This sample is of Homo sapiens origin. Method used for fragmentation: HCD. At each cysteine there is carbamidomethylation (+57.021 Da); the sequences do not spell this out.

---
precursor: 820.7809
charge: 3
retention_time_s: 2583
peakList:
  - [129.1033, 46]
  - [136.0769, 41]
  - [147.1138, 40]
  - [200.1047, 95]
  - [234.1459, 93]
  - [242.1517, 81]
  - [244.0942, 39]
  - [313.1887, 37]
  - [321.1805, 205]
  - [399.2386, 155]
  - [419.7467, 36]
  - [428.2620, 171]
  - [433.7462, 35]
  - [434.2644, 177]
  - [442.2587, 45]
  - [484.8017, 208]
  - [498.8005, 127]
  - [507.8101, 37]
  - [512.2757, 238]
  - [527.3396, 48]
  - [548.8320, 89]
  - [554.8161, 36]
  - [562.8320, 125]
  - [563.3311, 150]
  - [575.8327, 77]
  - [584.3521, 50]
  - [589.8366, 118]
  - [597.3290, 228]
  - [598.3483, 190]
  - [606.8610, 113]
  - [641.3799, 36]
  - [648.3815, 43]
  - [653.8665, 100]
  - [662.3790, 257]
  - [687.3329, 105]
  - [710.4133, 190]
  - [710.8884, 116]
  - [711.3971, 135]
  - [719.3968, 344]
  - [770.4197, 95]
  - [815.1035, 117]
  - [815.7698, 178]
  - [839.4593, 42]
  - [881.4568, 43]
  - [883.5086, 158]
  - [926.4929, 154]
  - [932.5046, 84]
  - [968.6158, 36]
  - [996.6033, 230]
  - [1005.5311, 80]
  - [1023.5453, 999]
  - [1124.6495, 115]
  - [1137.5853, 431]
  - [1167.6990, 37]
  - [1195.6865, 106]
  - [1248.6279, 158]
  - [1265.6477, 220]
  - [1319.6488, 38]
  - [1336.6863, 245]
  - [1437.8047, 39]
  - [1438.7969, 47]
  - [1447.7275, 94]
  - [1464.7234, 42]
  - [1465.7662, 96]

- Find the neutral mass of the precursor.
  Take the m/z, subtract 1.00728, multiply what remains by 3, and you get 2459.321 Da.

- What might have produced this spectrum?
  REIKNELLQAQNPSELYLSSK
How sure: 0.99
Other possibilities: n/a

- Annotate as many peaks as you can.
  {"y1": 147.1138, "y2": 234.1459, "y3": 321.1805, "y4": 434.2644, "y5": 597.3290, "y6": 710.4133, "y7": 839.4593, "y8": 926.4929, "y9": 1023.5453, "y9(2+)": 512.2757, "y10": 1137.5853, "y11": 1265.6477, "y12": 1336.6863, "b3": 399.2386, "b4": 527.3396, "b5": 641.3799, "b6": 770.4197, "b7": 883.5086, "b7(2+)": 442.2587, "b8": 996.6033, "b8(2+)": 498.8005, "b9": 1124.6495, "b9(2+)": 562.8320, "b10": 1195.6865, "b10(2+)": 598.3483, "b11(2+)": 662.3790, "b12": 1437.8047, "b12(2+)": 719.3968, "b16(2+)": 932.5046, "y1-18": 129.1033, "y9-18": 1005.5311, "y11-17": 1248.6279, "y12-17": 1319.6488, "y13-17": 1447.7275, "b7-17(2+)": 433.7462, "b10-17(2+)": 589.8366, "b11-17(2+)": 653.8665, "b12-17(2+)": 710.8884, "a10": 1167.6990, "precursor-17(3+)": 815.1035, "QA internal": 200.1047, "LQ internal": 242.1517, "NE internal": 244.0942, "LQA internal": 313.1887, "Y immonium": 136.0769, "b9(2+)+i": 563.3311, "b12+i": 1438.7969}

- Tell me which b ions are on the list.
  b3, b4, b5, b6, b7, b8, b9, b10, b11, b12 and b16.

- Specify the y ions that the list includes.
  y1, y2, y3, y4, y5, y6, y7, y8, y9, y10, y11 and y12.

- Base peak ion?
  What appears at m/z 1023.5453 is y9, namely the last 9 residues (PSELYLSSK), charge 1+.

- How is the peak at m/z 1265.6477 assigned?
  Peak at m/z 1265.6477, assigned y11: the last 11 residues (QNPSELYLSSK), charge 1+.